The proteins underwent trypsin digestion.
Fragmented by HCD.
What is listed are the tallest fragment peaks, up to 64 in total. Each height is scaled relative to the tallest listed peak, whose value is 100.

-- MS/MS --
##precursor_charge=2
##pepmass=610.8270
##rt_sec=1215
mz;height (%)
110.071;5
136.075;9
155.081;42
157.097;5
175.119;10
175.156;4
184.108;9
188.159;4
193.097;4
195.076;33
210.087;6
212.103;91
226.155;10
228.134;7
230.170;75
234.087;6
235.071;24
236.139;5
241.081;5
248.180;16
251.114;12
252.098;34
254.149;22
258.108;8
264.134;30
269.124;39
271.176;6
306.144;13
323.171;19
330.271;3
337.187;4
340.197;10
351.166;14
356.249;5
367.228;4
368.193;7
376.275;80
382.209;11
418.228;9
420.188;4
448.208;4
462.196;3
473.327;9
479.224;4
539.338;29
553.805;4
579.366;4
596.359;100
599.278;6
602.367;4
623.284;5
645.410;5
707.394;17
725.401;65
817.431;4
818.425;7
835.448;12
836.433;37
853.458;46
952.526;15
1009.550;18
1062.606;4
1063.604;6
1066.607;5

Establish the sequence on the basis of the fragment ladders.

The precursor sits at m/z 610.8270 with charge 2+, so the neutral mass is 1219.639 Da.

Series: y; read from: C-terminus; start: water plus a proton (19.018):
y1 376.275: +357.257 = K(+229.16)
y2 539.338: +163.063 = Y
y3 596.359: +57.021 = G
y4 725.401: +129.042 = E
y5 853.458: +128.057 = Q
y6 952.526: +99.068 = V
y7 1009.550: +57.024 = G
What is left from the last y ion to MH+: 211.10 = possibly N + P

b ladder as read from the N-terminus, with a proton (1.007) as the base:
b2 212.103: +211.096 = possibly N + P
b3 269.124: +57.021 = G
b4 368.193: +99.069 = V

These singly charged ions give only part of the sequence: <gap 211.096>GVQEGYK(tmt).

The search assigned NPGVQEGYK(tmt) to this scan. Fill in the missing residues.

- NP: calculated 211.096, observed 211.096
The whole peptide comes to 1219.640 Da, against 1219.639 measured.

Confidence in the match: 0.99
Interpreted peaks: 596.359 y3 | 212.103 b2 | 376.275 y1 | 230.170 cleaved tag | 725.401 y4 | 853.458 y5 | 155.081 internal PG | 269.124 b3 | 836.433 y5-NH3 | 252.098 b3-NH3 | 195.076 b2-NH3 | 539.338 y2 | 254.149 internal PGV | 1009.550 y7 | 707.394 y4-H2O | 952.526 y6 | 351.166 b4-NH3 | 251.114 b3-H2O | 835.448 y5-H2O | 382.209 internal PGVQ | 340.197 a4 | 418.228 y5-H2O^2 | 184.108 a2 | 136.075 immonium Y | 258.108 internal QE | 368.193 b4 | 228.134 internal VQ | 157.097 internal GV | 553.805 y8^2 | 479.224 b5-NH3